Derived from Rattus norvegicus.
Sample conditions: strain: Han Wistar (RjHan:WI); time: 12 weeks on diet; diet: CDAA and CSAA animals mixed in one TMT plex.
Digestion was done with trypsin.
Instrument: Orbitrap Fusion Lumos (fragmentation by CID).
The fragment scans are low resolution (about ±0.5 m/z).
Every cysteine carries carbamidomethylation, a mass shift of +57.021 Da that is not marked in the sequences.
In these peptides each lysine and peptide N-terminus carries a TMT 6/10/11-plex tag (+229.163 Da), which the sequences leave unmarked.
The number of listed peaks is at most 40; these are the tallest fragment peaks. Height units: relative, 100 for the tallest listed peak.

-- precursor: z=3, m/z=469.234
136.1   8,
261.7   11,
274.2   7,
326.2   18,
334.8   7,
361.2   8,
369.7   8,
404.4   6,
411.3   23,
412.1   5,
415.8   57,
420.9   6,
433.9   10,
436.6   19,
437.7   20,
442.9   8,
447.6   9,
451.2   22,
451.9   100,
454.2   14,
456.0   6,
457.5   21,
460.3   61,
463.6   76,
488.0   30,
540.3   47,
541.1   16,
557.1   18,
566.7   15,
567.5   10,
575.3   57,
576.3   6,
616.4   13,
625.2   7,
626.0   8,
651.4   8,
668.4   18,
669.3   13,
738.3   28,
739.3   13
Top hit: EESYQEHVR
Confidence: firm
Mods: only the fixed ones | Formula: C57[13C]4H93N16[15N]O21 | Intensity explained: 44% | Protein: Guanylate-binding protein 2 (Gbp2, Q63663) | Organism: Rattus norvegicus | Precursor neutral mass: 1404.680 Da | Order not shown by the fragments: E1-S3
Peak annotations: imm(Y) = 136.1 | y(4)-H2O++ = 261.7 | y(2) = 274.2 | y(5)++ = 334.8 | b(4)++ = 369.7 | y(3) = 411.3 | y(3) isotope = 412.1 | b(5)++ = 433.9 | precursor-H2O+++ = 463.6 | y(4) = 540.3 | y(4) isotope = 541.1 | b(7)++ = 566.7 | b(3) = 575.3 | b(3) isotope = 576.3 | b(8)++ = 616.4 | y(5) = 668.4 | b(4) = 738.3 | b(4) isotope = 739.3